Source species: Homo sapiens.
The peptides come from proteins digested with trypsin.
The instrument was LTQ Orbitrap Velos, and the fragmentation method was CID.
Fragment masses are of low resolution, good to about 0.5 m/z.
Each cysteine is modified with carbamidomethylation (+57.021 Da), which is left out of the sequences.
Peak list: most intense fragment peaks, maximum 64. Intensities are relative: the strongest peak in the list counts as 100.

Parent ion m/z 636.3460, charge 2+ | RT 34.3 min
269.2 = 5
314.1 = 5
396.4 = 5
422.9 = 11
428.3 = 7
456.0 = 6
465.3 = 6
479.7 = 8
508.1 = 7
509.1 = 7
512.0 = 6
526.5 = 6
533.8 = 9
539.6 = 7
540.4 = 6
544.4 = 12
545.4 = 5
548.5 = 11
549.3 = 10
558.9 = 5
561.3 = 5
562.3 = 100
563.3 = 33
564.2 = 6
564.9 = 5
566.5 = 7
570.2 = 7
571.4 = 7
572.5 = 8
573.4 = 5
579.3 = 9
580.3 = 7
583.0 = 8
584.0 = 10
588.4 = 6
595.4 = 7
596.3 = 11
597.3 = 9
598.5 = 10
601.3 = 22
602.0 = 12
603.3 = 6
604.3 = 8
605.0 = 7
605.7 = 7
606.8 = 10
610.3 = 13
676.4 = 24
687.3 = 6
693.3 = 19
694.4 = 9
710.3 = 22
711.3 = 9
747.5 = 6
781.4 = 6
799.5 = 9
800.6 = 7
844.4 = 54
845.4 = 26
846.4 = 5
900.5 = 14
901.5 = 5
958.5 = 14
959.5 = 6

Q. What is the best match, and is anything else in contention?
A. IAENPANPPVGGK[Label:13C(6)15N(2)]
Reliability: high

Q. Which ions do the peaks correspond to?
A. {"269.2": "y3", "314.1": "b3", "422.9": "y9^2+", "428.3": "b4", "465.3": "y5", "479.7": "y10^2+", "508.1": "b5-NH3", "544.4": "y11^2+", "562.3": "y6", "563.3": "y6 isotope", "579.3": "b6-NH3", "596.3": "b6", "676.4": "y7", "693.3": "b7-NH3", "694.4": "b7-NH3 isotope", "710.3": "b7", "711.3": "b7 isotope", "747.5": "y8", "844.4": "y9", "845.4": "y9 isotope", "958.5": "y10", "959.5": "y10 isotope"}